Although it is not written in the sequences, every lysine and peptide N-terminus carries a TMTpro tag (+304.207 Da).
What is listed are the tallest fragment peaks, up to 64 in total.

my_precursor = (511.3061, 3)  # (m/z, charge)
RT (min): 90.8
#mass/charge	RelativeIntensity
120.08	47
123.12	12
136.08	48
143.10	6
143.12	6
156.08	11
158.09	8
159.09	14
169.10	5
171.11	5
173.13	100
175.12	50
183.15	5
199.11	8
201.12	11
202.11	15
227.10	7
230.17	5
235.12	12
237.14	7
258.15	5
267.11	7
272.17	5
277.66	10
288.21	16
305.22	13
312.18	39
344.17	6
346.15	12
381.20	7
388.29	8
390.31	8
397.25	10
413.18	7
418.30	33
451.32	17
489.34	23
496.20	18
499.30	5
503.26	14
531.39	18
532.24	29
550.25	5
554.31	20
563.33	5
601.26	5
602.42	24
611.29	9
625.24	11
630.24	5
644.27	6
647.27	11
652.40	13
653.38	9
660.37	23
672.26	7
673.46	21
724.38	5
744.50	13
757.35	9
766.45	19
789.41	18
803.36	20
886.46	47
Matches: {"IAYNLVHELR": "99%"}
Modifications: only the fixed ones; Formula: C64[13C]7H115N17[15N]2O18; Theoretical neutral mass: 1530.8843 Da; Precursor mass error: +7.9 ppm; Matched intensity: 27%; Cleavages seen: 8 of 9; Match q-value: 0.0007; From protein: Trafficking protein particle complex subunit 11 (Trappc11, B2RXC1); Order taken from the database: H7-E8
Matched peaks:
| m/z | ion |
|---|---|
| 175.12 | y1 |
| 136.08 | Imm-Y |
| 418.30 | b1 |
| 489.34 | b2 |
| 554.31 | y4 |
| 766.45 | b4 |
| 288.21 | y2 |
| 652.40 | b3 |
| 305.22 | cleaved tag |
| 277.66 | y4++ |
| 653.38 | y5 |
| 158.09 | y1-NH3 |
| 390.31 | a1 |

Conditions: Sample from Mus musculus. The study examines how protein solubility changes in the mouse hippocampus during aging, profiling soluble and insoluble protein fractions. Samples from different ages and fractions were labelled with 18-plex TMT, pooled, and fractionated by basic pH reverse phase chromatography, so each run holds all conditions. Conditions of this sample: run type: fraction series; material: hippocampus; fraction: 8. Digestion: trypsin. Tandem mass spectra were obtained on Orbitrap Exploris 480 by means of HCD fragmentation.